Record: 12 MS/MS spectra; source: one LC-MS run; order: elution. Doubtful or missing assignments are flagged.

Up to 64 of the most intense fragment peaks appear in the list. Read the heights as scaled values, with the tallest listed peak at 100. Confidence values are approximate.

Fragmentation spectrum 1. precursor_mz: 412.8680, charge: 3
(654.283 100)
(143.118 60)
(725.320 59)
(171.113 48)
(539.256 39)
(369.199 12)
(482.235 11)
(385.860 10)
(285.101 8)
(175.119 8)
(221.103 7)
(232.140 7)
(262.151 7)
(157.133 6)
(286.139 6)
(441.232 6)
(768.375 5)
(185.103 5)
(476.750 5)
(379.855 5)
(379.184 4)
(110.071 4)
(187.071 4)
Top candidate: M(+15.99)HAIGENVHGR
Confidence: highly likely
Lower-ranked matches: none
Bonds covered: 6 of 10
Ion assignments: immonium H (110.071) | y1 (175.119) | y3²⁺ (185.103) | b2-CH4SO (221.103) | y2 (232.140) | b2 (285.101) | y3 (369.199) | y8²⁺ (441.232) | y9²⁺ (476.750) | y7 (768.375)

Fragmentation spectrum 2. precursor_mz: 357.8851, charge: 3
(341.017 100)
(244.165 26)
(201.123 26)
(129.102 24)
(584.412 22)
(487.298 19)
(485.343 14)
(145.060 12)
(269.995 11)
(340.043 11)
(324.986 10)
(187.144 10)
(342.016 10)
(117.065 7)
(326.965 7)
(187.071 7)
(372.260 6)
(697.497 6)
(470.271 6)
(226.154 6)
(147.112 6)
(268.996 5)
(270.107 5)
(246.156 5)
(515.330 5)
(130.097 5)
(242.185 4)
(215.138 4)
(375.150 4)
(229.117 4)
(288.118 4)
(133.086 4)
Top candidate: SGETIVLKPK
Confidence: almost certain
Lower-ranked matches: none
Bonds covered: 7 of 9
Ion assignments: a2 (117.065) | y1-H2O (129.102) | b2 (145.060) | y1 (147.112) | y2-H2O (226.154) | y2 (244.165) | internal-GET-H2O (270.107) | internal-GET (288.118) | y3 (372.260) | b4 (375.150) | y4 (485.343) | y5 (584.412) | y6 (697.497)

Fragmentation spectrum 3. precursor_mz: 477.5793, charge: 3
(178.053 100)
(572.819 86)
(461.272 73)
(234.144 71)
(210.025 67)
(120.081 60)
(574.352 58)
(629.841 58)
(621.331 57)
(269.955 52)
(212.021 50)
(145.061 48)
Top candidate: DGNGREVEINLSK
Confidence: highly likely
Lower-ranked matches: none
Bonds covered: 5 of 12
Ion assignments: a2 (145.061) | y2 (234.144) | y4 (461.272) | y10²⁺ (572.819) | y5 (574.352) | y11-NH3²⁺ (621.331) | y11²⁺ (629.841)

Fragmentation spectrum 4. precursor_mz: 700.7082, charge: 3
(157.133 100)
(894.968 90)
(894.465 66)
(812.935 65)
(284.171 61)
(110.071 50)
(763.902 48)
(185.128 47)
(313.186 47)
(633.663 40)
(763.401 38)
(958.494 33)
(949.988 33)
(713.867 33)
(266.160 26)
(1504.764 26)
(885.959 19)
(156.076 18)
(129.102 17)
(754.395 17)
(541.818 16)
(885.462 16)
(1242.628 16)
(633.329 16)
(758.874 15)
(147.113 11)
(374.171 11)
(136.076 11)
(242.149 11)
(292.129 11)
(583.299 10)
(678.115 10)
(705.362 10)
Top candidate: ALQYVVDNDRESLTLVHK
Confidence: about even
Lower-ranked matches: ALQYVVDNDRESLTIVHK, less likely
Ion assignments (top candidate): immonium H (110.071) | y1-H2O (129.102) | immonium Y (136.076) | y1 (147.113) | a2 (157.133) | b2 (185.128) | internal-LQ (242.149) | y2-H2O (266.160) | y2 (284.171) | internal-QY (292.129) | b3 (313.186) | y9²⁺ (541.818) | y12²⁺ (713.867) | y13-H2O²⁺ (754.395) | y13²⁺ (763.401) | y13²⁺ isotope (763.902) | y14²⁺ (812.935) | y15-NH3²⁺ (885.959) | y15²⁺ (894.465) | y15²⁺ isotope (894.968) | y16-NH3²⁺ (949.988) | y16²⁺ (958.494)

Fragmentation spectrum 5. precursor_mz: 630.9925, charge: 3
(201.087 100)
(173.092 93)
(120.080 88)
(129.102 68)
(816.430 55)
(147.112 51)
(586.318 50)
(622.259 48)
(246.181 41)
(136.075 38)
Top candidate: AEASLKEQAFVMNPEVK
Confidence: highly likely
Lower-ranked matches: none
Bonds covered: 5 of 16
Ion assignments: immonium F (120.080) | y1-H2O (129.102) | y1 (147.112) | a2 (173.092) | b2 (201.087) | y2 (246.181) | y5 (586.318) | y7 (816.430)

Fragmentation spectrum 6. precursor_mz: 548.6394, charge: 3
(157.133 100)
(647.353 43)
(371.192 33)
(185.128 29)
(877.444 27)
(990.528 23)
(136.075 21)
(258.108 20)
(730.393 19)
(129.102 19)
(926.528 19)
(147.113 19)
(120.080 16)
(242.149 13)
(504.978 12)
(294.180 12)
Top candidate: ALGAELVLTEPAKGM(+15.99)K
Confidence: highly likely
Lower-ranked matches: none
Bonds covered: 6 of 15
Ion assignments: y1-H2O (129.102) | y1 (147.113) | a2 (157.133) | b2 (185.128) | b3 (242.149) | internal-GAE (258.108) | internal-LGAE (371.192) | y6 (647.353) | y14²⁺ (730.393) | y8 (877.444) | y9-CH4SO (926.528) | y9 (990.528)

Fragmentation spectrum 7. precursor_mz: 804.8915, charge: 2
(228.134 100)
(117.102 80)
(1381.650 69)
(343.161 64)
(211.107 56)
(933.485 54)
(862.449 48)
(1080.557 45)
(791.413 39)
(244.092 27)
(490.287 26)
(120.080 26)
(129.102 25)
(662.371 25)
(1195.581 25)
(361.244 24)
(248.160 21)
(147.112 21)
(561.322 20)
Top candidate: VQDADFAAETAELTK
Confidence: almost certain
Lower-ranked matches: none
Bonds covered: 13 of 14
Ion assignments: immonium F (120.080) | y1-H2O (129.102) | y1 (147.112) | b2-NH3 (211.107) | b2 (228.134) | internal-QD (244.092) | y2 (248.160) | b3 (343.161) | y3 (361.244) | y4 (490.287) | y5 (561.322) | y6 (662.371) | y7 (791.413) | y8 (862.449) | y9 (933.485) | y10 (1080.557) | y11 (1195.581) | y13 (1381.650)

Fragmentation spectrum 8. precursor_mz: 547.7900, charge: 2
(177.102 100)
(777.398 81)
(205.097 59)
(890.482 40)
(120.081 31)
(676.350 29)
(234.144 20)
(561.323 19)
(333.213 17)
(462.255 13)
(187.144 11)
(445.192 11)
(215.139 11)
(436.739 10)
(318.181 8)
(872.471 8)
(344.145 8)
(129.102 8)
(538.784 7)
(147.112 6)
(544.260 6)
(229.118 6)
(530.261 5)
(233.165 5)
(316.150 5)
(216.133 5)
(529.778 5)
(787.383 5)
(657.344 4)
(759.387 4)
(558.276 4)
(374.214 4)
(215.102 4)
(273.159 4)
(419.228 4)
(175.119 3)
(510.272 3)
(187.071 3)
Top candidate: GFLTDVEVSK
Confidence: almost certain
Lower-ranked matches: none
Bonds covered: 8 of 9
Ion assignments: immonium F (120.081) | y1-H2O (129.102) | y1 (147.112) | a2 (177.102) | internal-LT-CO (187.144) | b2 (205.097) | internal-DV (215.102) | internal-LT (215.139) | y2-H2O (216.133) | internal-VE (229.118) | y2 (234.144) | internal-TDV (316.150) | b3 (318.181) | y3 (333.213) | internal-DVE (344.145) | b4 (419.228) | y8-H2O²⁺ (436.739) | internal-TDVE (445.192) | y4 (462.255) | y9-H2O²⁺ (510.272) | precursor-H2O²⁺ (538.784) | y5 (561.323) | y6 (676.350) | y7-H2O (759.387) | y7 (777.398) | y8-H2O (872.471) | y8 (890.482)

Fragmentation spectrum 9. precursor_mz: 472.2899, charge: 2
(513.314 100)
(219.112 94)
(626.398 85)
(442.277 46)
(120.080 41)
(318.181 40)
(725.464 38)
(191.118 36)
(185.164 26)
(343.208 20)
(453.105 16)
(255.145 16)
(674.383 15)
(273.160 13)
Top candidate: FAVIAVAPR
Confidence: almost certain
Lower-ranked matches: none
Bonds covered: 5 of 8
Ion assignments: immonium F (120.080) | a2 (191.118) | b2 (219.112) | y2-NH3 (255.145) | b3 (318.181) | y3 (343.208) | y4 (442.277) | y5 (513.314) | y6 (626.398) | y7 (725.464)

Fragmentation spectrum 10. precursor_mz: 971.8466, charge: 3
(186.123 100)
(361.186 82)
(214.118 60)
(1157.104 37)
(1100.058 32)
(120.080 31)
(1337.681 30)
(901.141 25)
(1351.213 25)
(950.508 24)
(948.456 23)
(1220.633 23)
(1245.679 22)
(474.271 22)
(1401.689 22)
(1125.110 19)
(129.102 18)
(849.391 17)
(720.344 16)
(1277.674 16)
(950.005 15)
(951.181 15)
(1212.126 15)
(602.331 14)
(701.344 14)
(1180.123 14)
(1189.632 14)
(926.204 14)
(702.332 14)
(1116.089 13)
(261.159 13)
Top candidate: NVFLQLNADKIAGKPENIVENM(+15.99)INGR
Confidence: highly likely
Lower-ranked matches: none
Bonds covered: 10 of 25
Ion assignments: immonium F (120.080) | a2 (186.123) | b2 (214.118) | internal-FL (261.159) | b3 (361.186) | b4 (474.271) | b5 (602.331) | y12²⁺ (701.344) | y6 (720.344) | y7 (849.391) | y8 (948.456) | y17²⁺ (950.005) | precursor-CH4SO³⁺ (950.508) | y20²⁺ (1100.058) | y22-NH3²⁺ (1212.126) | y22²⁺ (1220.633) | y12-CH4SO (1337.681) | y12 (1401.689)

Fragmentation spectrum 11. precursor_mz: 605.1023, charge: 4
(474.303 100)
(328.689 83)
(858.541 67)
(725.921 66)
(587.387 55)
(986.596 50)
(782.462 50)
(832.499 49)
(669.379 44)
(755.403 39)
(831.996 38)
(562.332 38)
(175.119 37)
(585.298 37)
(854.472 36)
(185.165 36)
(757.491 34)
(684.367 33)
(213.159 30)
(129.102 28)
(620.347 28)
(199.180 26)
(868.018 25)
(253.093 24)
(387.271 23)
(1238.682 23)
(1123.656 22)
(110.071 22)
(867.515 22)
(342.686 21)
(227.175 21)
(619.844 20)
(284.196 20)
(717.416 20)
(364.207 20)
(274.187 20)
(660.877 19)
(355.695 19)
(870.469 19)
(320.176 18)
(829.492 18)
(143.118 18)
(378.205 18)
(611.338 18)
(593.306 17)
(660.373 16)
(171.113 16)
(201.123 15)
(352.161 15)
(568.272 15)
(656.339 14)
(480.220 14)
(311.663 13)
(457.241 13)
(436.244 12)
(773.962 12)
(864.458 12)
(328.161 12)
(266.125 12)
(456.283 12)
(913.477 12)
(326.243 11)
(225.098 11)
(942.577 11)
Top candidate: LDKNNVAVLLVDHQTGLLSLVR
Confidence: almost certain
Lower-ranked matches: none
Bonds covered: 16 of 21
Ion assignments: immonium H (110.071) | internal-VA-CO (143.118) | internal-VA (171.113) | y1 (175.119) | internal-VL-CO (185.165) | internal-LL-CO (199.180) | a2 (201.123) | internal-VL (213.159) | internal-DH-CO (225.098) | internal-LL (227.175) | internal-DH (253.093) | internal-HQ (266.125) | y2 (274.187) | internal-AVL (284.196) | internal-VLL (326.243) | internal-NNV (328.161) | b6²⁺ (342.686) | internal-VDH (352.161) | b7²⁺ (378.205) | y3 (387.271) | y4 (474.303) | internal-VDHQ (480.220) | y10²⁺ (562.332) | b5-NH3 (568.272) | b5 (585.298) | y5 (587.387) | y11-NH3²⁺ (611.338) | y11²⁺ (619.844) | y11²⁺ isotope (620.347) | y12-H2O²⁺ (660.373) | y12-H2O²⁺ isotope (660.877) | y12²⁺ (669.379) | b6 (684.367) | y13²⁺ (725.921) | b7 (755.403) | y7 (757.491) | y14²⁺ (782.462) | y15²⁺ (831.996) | y15²⁺ isotope (832.499) | b8 (854.472) | y8 (858.541) | y16²⁺ (867.515) | y16²⁺ isotope (868.018) | y9 (986.596) | y10 (1123.656) | y11 (1238.682)

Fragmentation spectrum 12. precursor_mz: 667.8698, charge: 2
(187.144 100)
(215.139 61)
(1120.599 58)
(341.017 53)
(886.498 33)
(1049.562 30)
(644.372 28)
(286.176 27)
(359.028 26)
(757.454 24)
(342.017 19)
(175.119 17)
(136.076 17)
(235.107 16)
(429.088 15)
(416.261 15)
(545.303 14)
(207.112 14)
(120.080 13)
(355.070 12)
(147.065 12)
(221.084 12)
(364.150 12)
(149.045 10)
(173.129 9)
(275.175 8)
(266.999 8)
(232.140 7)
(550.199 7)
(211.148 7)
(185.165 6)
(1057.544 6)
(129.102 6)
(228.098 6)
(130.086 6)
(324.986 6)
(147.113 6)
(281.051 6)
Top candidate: TIAYEIVEALGR
Confidence: almost certain
Lower-ranked matches: none
Bonds covered: 9 of 11
Ion assignments: immonium Y (136.076) | y1 (175.119) | a2 (187.144) | internal-AY-CO (207.112) | b2 (215.139) | y2 (232.140) | internal-AY (235.107) | b3 (286.176) | internal-AYE (364.150) | y4 (416.261) | y5 (545.303) | y6 (644.372) | y7 (757.454) | y8 (886.498) | y9 (1049.562) | y10 (1120.599)

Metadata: Metaproteomic analysis of biological traces recovered from historical garments to identify proteins from humans, microbes and other organisms. Thirteen textile samples were analysed. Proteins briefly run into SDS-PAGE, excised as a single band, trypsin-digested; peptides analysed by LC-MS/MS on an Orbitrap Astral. Recorded for this sample: material: biological traces on historical clothing; extract: SDS-PAGE single band, trypsin digest. For digestion, trypsin was used. The data come from Orbitrap Astral.